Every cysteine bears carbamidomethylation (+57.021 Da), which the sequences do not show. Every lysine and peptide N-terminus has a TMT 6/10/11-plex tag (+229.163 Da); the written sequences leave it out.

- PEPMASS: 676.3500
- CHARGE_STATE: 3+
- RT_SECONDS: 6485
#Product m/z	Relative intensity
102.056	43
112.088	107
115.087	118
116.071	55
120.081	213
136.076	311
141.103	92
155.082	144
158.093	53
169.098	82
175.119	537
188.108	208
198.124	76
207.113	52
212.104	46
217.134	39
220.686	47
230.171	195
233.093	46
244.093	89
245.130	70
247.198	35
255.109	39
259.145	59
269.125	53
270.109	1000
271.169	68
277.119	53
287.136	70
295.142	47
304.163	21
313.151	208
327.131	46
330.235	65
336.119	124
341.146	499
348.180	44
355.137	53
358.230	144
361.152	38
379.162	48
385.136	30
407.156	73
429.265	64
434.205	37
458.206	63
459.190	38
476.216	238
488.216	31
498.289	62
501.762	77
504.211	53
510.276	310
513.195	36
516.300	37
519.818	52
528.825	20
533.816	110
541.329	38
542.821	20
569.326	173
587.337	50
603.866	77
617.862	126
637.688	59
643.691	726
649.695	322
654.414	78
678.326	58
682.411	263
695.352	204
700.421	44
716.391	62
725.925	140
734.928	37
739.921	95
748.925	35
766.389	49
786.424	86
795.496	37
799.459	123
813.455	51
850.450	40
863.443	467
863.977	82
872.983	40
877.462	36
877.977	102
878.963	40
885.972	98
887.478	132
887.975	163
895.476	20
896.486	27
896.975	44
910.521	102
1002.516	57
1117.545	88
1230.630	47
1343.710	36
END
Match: QAS[Phospho]ALIDRPAPFFER
Posterior probability: 99%
Molecular formula: C86[13C]4H141N23[15N]O27P; Monoisotopic mass: 2026.0240 Da; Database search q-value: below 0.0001; Protein: Band 4.1-like protein 1 (Epb41l1, Q9Z2H5); Location: 405-419; Taxon: Mus musculus; Precursor neutral mass: 2026.028 Da
Fragment ions: {"643.69": "p-H3PO4+++", "175.12": "y1", "863.44": "y7", "510.28": "y8++", "682.41": "b5-H3PO4", "120.08": "F immonium", "695.35": "y5", "230.17": "whole tag", "569.33": "b4-H3PO4", "358.23": "b1", "617.86": "b10-H3PO4++", "533.82": "b8-H3PO4++", "112.09": "R-NH3 immonium", "877.98": "b14-H3PO4++", "910.52": "b7-H3PO4", "739.92": "b12-H3PO4++", "141.10": "internal PA-CO", "1117.55": "y9-NH3", "786.42": "y14-H3PO4++", "169.10": "internal PA", "501.76": "y8-NH3++", "245.13": "internal PF", "287.14": "y2-NH3", "330.24": "a1", "429.27": "b2", "498.29": "b3-H3PO4", "716.39": "y12++", "678.33": "y5-NH3", "1002.52": "y8-NH3", "158.09": "y1-NH3", "277.12": "internal FE", "813.46": "b13-H3PO4++", "766.39": "y6", "1230.63": "y10-NH3", "348.18": "y5++", "102.06": "E immonium", "217.13": "internal PF-CO", "434.21": "y3-NH3", "795.50": "b6-H3PO4", "1343.71": "y11-NH3", "304.16": "y2"}

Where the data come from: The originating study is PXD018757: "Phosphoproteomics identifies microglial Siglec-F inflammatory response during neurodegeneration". Origin (species): Mus musculus. Sample details: method: TMT labelled, phosphopeptide enrichment, LC-MS/MS. Proteins were subjected to digestion with trypsin. Ion dissociation was performed by HCD.